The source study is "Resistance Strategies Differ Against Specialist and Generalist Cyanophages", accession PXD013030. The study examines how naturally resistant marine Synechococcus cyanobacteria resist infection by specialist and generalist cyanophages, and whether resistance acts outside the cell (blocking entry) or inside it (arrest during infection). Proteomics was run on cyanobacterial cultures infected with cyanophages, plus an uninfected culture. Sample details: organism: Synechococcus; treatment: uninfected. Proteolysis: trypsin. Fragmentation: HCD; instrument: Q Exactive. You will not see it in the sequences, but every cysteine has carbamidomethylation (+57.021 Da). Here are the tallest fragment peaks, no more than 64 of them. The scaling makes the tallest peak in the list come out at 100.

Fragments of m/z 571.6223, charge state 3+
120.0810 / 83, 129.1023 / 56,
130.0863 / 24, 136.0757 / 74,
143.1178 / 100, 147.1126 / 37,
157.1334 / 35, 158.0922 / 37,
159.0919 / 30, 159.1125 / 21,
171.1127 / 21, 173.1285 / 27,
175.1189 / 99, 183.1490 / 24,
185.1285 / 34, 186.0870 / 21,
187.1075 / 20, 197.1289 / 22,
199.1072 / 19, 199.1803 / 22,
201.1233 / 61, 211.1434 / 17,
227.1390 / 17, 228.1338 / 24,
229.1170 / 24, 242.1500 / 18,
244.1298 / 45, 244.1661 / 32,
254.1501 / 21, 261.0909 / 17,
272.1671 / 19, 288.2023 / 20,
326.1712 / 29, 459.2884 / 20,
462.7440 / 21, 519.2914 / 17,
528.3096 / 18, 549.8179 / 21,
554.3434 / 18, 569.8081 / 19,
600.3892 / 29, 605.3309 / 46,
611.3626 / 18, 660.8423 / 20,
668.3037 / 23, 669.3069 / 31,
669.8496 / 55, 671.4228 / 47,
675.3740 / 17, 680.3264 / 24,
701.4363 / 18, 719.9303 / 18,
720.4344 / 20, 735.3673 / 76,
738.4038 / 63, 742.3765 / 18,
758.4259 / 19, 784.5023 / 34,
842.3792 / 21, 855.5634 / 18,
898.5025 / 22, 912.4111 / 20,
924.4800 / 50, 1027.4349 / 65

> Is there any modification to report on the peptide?
Negative.

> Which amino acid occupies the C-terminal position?
Arginine (R).

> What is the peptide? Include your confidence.
1. SGVMEATLWGHQLQR (confidence 0.99)

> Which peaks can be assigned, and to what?
| m/z | ion |
|---|---|
| 158.0922 | y1-NH3 |
| 159.0919 | immonium W |
| 175.1189 | y1 |
| 244.1298 | b3 |
| 462.7440 | y7(2+) |
| 519.2914 | y8(2+) |
| 569.8081 | y9(2+) |
| 605.3309 | y10(2+) |
| 660.8423 | y11-H2O(2+) |
| 669.8496 | y11(2+) |
| 735.3673 | y12(2+) |
| 738.4038 | y6 |
| 924.4800 | y7 |

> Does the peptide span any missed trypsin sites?
Missed cleavages: none.

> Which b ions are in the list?
b3.

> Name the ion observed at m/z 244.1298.
That peak, m/z 244.1298, is b3: the first 3 residues (SGV), charge 1+.